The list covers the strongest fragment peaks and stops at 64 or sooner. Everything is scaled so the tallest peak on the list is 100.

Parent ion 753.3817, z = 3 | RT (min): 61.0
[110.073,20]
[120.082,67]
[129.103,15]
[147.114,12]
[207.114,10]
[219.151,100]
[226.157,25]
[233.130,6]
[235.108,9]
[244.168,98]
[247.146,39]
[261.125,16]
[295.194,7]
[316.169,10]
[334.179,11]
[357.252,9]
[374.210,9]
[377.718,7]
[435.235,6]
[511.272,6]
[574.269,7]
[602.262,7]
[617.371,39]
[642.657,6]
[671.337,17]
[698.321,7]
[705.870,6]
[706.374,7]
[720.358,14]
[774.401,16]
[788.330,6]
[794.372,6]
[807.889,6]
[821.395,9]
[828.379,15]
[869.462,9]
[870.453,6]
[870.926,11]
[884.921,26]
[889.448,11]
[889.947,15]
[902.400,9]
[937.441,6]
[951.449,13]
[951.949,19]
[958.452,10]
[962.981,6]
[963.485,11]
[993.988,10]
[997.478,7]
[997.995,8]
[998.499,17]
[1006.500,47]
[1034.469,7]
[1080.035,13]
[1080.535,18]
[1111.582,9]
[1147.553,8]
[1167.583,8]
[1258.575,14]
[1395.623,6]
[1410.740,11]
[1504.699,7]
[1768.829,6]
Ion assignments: immonium H (110.073), immonium F (120.082), y1-H2O (129.103), y1 (147.114), int(FS-CO) (207.114), a2 (219.151), y2-H2O (226.157), int(PY-CO) (233.130), int(FS) (235.108), y2 (244.168), b2 (247.146), int(PY) (261.125), b3-H2O (316.169), b3 (334.179), y3 (357.252), int(PYI) (374.210), y6++ (377.718), y7++ (435.235), int(HPYI) (511.272), y5 (617.371), y17+++ (671.337), y12++ (705.870), y12++ iso1 (706.374), y18+++ (720.358), y13++ (774.401), b14++ (821.395), y7 (869.462), y15++ (889.448), y15++ iso1 (889.947), b16++ (951.449), b16++ iso1 (951.949), y16++ (962.981), y16++ iso1 (963.485), y17-NH3++ (997.995), y8 (998.499), y17++ (1006.500), b9 (1034.469), y18++ (1080.035), y18++ iso1 (1080.535), y9 (1111.582), b10 (1147.553), y12 (1410.740), b13 (1504.699)
Peptide call: VFSFTEHGELLEDHPYIPK (confidence 99%)
Modified residues: none; Precursor error: +7.8 ppm; Matched intensity: 81%; Bonds covered: 15 of 18; Protein match: Disintegrin and metalloproteinase domain-containing protein 30 (ADAM30, Q9UKF2); Measured neutral mass: 2257.123 Da

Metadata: Organism(s): Homo sapiens. Peptides were produced with trypsin as the protease. How were the ions fragmented? By HCD.